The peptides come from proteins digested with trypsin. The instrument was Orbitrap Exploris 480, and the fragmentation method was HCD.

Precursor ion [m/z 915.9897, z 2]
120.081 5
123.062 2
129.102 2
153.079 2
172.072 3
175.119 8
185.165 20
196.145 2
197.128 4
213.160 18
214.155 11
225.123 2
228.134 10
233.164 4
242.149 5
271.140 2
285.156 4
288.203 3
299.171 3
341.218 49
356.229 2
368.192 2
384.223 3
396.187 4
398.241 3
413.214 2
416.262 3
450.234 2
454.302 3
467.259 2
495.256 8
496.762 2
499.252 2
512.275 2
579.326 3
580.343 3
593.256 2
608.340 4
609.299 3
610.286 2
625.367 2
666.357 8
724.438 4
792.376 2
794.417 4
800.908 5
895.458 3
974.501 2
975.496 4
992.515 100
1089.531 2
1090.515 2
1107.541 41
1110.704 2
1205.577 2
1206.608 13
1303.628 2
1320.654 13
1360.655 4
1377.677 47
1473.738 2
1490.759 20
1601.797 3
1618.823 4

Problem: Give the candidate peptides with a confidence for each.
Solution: IVQIGNVDPTQSYQLR
ID confidence: 0.99

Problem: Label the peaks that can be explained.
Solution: 172.072 [internal-GN], 175.119 [y1], 185.165 [a2], 213.160 [b2], 214.155 [internal-QI-CO], 228.134 [internal-VQ], 242.149 [internal-QI], 271.140 [internal-GNV], 285.156 [internal-IGN], 288.203 [y2], 299.171 [internal-QIG], 341.218 [b3], 384.223 [internal-IGNV], 398.241 [internal-VQIG], 413.214 [internal-QIGN], 416.262 [y3], 454.302 [b4], 496.762 [y8++], 579.326 [y4], 608.340 [b6-NH3], 625.367 [b6], 666.357 [y5], 724.438 [b7], 794.417 [y6], 800.908 [y14-H2O++], 895.458 [y7], 974.501 [y8-H2O], 975.496 [y8-NH3], 992.515 [y8], 1089.531 [y9-H2O], 1090.515 [y9-NH3], 1107.541 [y9], 1206.608 [y10], 1303.628 [y11-NH3], 1320.654 [y11], 1360.655 [y12-NH3], 1377.677 [y12], 1473.738 [y13-NH3], 1490.759 [y13], 1601.797 [y14-NH3], 1618.823 [y14]